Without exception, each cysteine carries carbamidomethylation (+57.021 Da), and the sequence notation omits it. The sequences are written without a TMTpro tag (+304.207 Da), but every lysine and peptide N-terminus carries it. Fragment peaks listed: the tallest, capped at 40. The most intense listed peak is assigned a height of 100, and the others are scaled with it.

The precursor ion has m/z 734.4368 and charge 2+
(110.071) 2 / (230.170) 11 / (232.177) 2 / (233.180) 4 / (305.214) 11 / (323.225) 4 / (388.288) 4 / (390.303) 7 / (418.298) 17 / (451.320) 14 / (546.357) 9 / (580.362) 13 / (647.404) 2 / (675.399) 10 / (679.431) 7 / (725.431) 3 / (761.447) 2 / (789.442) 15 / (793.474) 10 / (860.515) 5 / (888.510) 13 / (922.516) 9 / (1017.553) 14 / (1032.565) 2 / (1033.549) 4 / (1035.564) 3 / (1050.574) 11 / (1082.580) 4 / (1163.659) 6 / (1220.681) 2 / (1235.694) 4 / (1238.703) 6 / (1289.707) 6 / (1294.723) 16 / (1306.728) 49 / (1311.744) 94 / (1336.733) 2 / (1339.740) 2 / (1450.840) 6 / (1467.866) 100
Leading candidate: LQENVEK
Match confidence: probable
Not ruled out: IQENVEK [unlikely]
Mass alone cannot separate the I and L versions.
Modified residues: only the fixed ones
Theoretical neutral mass: 1466.8590 Da
Error: +0.0 ppm
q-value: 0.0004
Order not fixed by the main ion series: none
Fragment annotation, assuming the first:
(110.071) 2 = none / (230.170) 11 = none / (232.177) 2 = none / (233.180) 4 = none / (305.214) 11 = tag ion / (323.225) 4 = none / (388.288) 4 = none / (390.303) 7 = a1 / (418.298) 17 = b1 / (451.320) 14 = y1 / (546.357) 9 = b2 / (580.362) 13 = y2 / (647.404) 2 = a3 / (675.399) 10 = b3 / (679.431) 7 = y3 / (725.431) 3 = p-18^2+ / (761.447) 2 = a4 / (789.442) 15 = b4 / (793.474) 10 = y4 / (860.515) 5 = a5 / (888.510) 13 = b5 / (922.516) 9 = y5 / (1017.553) 14 = b6 / (1032.565) 2 = y6-18 / (1033.549) 4 = y6-17 / (1035.564) 3 = none / (1050.574) 11 = y6 / (1082.580) 4 = none / (1163.659) 6 = none / (1220.681) 2 = none / (1235.694) 4 = none / (1238.703) 6 = none / (1289.707) 6 = none / (1294.723) 16 = none / (1306.728) 49 = none / (1311.744) 94 = none / (1336.733) 2 = none / (1339.740) 2 = none / (1450.840) 6 = none / (1467.866) 100 = p

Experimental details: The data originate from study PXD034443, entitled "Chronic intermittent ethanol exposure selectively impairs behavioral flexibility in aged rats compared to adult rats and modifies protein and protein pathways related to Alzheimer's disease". The sample is from Rattus norvegicus. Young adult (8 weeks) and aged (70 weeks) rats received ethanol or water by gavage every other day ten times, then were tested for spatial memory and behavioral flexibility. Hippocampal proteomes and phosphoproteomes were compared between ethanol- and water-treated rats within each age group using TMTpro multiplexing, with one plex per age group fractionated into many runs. The sample: material: hippocampus; time: young adult (8 weeks old at start); tmt mix: ethanol gavage and water gavage rats; fraction: 23. The protease here was trypsin. Instrument of acquisition: Q Exactive HF.